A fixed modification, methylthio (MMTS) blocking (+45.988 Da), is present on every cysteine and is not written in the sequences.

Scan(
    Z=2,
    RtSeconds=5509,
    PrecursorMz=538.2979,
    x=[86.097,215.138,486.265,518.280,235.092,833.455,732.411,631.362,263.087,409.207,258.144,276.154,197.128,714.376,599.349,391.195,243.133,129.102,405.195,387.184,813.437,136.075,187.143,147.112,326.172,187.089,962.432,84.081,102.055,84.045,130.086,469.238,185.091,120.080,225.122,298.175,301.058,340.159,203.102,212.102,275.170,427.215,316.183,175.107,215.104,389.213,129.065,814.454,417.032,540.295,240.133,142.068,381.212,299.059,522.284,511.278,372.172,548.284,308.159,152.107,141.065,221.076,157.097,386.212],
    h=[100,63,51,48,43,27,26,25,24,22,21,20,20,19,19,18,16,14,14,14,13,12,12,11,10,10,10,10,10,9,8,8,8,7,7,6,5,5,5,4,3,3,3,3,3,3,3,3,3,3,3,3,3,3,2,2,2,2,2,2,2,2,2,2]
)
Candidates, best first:
1) ELTTILEEK - confident
Elemental formula: C47H82N10O18
Error: +0.4 ppm
Share of listed intensity explained: 57%
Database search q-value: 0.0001
Species: Saccharomyces cerevisiae
Order not fixed by the main ion series: E1-L2
Annotated peaks:
* 84.045 = E-H2O immonium
* 84.081 = K-NH3 immonium
* 86.097 = L/I immonium
* 102.055 = a1+
* 129.102 = y1-H2O+
* 130.086 = y1-NH3+
* 147.112 = y1+
* 175.107 = int TT-CO
* 185.091 = int TT-H2O
* 203.102 = int TT
* 215.138 = a2+
* 225.122 = b2-H2O+
* 243.133 = b2+
* 258.144 = y2-H2O+
* 276.154 = y2+
* 316.183 = y5++
* 326.172 = b3-H2O+
* 372.172 = int LEE
* 387.184 = y3-H2O+
* 405.195 = y3+
* 427.215 = b4-H2O+
* 518.280 = y4+
* 540.295 = b5-H2O+
* 631.362 = y5+
* 732.411 = y6+
* 833.455 = y7+

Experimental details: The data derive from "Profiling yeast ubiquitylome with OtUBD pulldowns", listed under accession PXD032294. Organism: Saccharomyces cerevisiae. Sample conditions: material: whole cell lysate, affinity pulldown eluate; medium: YPD; time: mid-exponential phase. The protease used was trypsin. Spectrometer: Q Exactive.